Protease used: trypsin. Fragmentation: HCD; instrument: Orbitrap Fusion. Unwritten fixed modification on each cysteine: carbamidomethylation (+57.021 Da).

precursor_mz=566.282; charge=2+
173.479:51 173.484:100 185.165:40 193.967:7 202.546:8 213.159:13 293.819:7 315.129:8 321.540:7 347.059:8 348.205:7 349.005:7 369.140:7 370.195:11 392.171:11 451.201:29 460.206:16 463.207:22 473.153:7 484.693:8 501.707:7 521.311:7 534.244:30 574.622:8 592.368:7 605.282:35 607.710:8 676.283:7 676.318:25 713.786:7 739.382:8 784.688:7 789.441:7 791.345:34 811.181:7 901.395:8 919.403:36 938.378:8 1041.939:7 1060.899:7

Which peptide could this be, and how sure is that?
{"LVQDAAAAGCR": "very high, 99%"}

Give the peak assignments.
a2 185.165; b2 213.159; int(QDA) 315.129; y3 392.171; y9-H2O^2+ 451.201; y9^2+ 460.206; y4 463.207; y5 534.244; y6 605.282; y7 676.318; y8 791.345; y9-H2O 901.395; y9 919.403

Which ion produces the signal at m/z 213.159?
At m/z 213.159: b2, corresponding to the first 2 residues (LV), charge 1+.